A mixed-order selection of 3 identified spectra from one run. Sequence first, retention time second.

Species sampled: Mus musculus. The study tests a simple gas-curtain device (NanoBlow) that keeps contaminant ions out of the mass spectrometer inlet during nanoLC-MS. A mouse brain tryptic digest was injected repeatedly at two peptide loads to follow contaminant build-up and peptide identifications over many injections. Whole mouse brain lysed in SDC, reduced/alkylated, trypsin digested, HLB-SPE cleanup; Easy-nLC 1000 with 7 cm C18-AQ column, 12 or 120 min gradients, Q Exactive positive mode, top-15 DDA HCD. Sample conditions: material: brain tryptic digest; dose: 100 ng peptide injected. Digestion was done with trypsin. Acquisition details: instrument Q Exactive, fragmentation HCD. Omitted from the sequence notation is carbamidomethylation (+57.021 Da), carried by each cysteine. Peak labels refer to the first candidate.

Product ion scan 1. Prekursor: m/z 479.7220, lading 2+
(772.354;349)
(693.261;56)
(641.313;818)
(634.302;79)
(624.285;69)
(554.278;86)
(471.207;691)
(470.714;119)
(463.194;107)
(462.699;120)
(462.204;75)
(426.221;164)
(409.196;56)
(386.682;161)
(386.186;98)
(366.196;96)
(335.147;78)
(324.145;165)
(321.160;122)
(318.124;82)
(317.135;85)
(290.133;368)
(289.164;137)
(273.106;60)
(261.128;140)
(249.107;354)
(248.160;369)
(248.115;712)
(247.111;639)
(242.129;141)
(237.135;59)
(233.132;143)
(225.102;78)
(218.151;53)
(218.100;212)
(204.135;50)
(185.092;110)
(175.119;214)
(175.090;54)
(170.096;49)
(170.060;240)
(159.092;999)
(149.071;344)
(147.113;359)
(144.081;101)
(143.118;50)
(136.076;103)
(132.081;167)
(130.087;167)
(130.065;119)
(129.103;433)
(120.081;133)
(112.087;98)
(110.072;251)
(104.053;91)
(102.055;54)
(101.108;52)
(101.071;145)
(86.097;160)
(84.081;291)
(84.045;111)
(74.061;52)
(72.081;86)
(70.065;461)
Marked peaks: y1+ (175.119), y2+ (289.164), y3+ (426.221), y4+ (554.278), y5+ (641.313), y5++ (321.160), y6+ (772.354), y6++ (386.682), b2+ (318.124), y3-NH3+ (409.196), y5-NH3+ (624.285), a2+ (290.133), precursor-H2O++ (470.714), precursor-NH3++ (471.207), immonium Q-NH3 (84.045), immonium Q (101.071), immonium M (104.053), immonium H (110.072), immonium R-NH3 (112.087), immonium W (159.092)
Leading candidate: WMSQHNR
How sure: 0.99
RT: 11.1 min

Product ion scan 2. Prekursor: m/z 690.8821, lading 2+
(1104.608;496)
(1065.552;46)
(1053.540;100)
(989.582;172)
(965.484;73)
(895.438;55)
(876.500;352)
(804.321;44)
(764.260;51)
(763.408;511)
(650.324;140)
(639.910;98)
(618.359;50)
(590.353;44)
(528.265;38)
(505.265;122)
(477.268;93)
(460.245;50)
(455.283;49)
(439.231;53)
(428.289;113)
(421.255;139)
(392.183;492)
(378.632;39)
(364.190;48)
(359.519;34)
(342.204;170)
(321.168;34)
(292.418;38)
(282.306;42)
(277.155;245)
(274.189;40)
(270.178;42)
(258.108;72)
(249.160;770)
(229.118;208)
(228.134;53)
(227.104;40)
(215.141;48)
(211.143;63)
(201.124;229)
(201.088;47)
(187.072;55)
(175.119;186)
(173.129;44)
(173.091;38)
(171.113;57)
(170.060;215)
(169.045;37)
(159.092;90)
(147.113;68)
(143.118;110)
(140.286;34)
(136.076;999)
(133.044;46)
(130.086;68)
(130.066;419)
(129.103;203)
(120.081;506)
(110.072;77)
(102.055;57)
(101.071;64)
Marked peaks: y1+ (175.119), y2+ (274.189), y3+ (421.255), y5+ (650.324), y6+ (763.408), y7+ (876.500), y8+ (989.582), y9+ (1104.608), b2+ (277.155), b3+ (392.183), b4+ (505.265), b5+ (618.359), a2+ (249.160), a3+ (364.190), a4+ (477.268), a5+ (590.353), internal LD-CO (201.124), internal LN (228.134), internal LD (229.118), internal LDL (342.204), immonium F (120.081), immonium Y (136.076)
Leading candidate: YLDLILNDFVR
How sure: 0.99
RT: 99.5 min

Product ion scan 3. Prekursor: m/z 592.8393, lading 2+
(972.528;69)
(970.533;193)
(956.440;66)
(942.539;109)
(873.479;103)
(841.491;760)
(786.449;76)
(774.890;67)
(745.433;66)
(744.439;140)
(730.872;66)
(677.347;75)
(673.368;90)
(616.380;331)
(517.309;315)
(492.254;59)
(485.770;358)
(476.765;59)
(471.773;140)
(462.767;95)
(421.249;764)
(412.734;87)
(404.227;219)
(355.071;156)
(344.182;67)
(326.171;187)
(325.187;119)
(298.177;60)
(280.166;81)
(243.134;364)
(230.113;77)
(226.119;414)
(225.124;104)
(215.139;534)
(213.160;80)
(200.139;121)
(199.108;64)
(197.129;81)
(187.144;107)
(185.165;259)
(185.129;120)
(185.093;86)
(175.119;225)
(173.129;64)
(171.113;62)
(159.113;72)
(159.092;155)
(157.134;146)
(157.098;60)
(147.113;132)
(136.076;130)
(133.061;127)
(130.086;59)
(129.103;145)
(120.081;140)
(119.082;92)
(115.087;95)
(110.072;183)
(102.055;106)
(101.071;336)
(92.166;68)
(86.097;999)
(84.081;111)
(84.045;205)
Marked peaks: y1+ (175.119), y4+ (404.227), y5+ (517.309), y6+ (616.380), y7+ (744.439), y8+ (841.491), y8++ (421.249), y9+ (942.539), y9++ (471.773), b2+ (243.134), b3+ (344.182), y8-NH3++ (412.734), y9-H2O++ (462.767), b2-H2O+ (225.124), b3-H2O+ (326.171), a1+ (102.055), a2+ (215.139), internal TP-CO (171.113), internal VI-CO (185.165), internal TP (199.108), internal VI (213.160), internal PQ (226.119), internal SAA (230.113), internal PQV (325.187), immonium E-H2O (84.045), immonium L/I (86.097), immonium Q (101.071)
Leading candidate: ELTPQVISAAR
How sure: 0.99
RT: 49.8 min